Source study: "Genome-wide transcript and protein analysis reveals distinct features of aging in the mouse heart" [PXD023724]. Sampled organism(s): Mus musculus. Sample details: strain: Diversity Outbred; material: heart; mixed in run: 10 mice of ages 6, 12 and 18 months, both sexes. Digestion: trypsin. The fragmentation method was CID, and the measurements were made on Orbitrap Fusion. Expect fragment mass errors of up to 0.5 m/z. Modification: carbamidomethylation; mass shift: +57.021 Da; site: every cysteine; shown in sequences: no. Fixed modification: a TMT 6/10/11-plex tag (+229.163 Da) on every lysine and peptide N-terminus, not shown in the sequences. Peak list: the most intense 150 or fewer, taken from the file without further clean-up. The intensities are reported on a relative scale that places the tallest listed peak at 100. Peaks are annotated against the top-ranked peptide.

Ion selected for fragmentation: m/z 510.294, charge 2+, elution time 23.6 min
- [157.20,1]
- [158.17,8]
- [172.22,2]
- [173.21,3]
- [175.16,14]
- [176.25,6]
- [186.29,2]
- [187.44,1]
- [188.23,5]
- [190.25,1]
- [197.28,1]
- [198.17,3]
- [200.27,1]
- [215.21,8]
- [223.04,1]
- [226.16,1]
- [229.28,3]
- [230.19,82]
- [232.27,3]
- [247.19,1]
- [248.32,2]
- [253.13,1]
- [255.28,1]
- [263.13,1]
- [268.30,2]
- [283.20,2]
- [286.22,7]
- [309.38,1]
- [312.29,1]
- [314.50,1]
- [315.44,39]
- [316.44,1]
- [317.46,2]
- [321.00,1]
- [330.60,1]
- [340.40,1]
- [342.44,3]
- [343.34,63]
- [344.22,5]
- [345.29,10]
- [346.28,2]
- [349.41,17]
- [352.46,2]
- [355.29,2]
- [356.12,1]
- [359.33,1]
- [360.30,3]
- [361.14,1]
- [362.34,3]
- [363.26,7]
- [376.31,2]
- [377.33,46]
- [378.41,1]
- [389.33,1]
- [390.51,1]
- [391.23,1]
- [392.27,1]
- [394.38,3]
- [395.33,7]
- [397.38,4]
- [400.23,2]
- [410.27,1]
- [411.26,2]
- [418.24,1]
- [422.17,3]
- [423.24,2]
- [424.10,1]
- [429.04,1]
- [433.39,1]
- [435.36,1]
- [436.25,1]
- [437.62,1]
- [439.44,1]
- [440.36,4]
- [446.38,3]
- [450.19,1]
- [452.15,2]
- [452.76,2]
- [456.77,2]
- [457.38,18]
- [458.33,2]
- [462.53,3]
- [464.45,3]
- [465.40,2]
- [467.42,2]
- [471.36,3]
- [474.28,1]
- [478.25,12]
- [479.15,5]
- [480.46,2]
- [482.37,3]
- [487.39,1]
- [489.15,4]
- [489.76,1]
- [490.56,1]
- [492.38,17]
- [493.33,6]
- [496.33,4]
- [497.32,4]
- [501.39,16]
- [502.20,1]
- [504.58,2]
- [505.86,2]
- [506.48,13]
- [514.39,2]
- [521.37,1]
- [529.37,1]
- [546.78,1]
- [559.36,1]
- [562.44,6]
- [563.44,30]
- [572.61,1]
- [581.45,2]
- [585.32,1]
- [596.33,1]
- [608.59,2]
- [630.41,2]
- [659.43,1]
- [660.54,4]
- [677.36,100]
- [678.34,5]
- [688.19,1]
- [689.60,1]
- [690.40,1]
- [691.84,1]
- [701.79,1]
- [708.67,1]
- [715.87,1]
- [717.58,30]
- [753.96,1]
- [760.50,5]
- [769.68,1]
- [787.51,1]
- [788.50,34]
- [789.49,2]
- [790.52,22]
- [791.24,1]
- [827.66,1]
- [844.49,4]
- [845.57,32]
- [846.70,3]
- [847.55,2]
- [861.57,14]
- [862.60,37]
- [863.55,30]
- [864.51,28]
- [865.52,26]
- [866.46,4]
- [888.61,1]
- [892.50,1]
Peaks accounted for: 158.17 y1-NH3, 175.16 y1, 215.21 y2-NH3, 232.27 y2, 286.22 y3-NH3, 315.44 a1, 343.34 b1, 360.30 y4, 361.14 y4 iso1, 440.36 y5-NH3, 457.38 y5, 458.33 y5 iso1, 496.33 y6-H2O, 501.39 prec-H2O++, 506.48 b2, 563.44 b3, 660.54 b4, 677.36 y7, 678.34 y7 iso1, 717.58 b5, 760.50 a6, 788.50 b6, 789.49 b6 iso1, 845.57 b7, 846.70 b7 iso1
Candidate: IYGPGAGR - 0.99
Intensity explained: 45%; Backbone bonds with an ion: 7 of 7; Protein: CD5 antigen-like (Cd5l, Q9QWK4); Organism: Mus musculus; Neutral mass: 1018.573 Da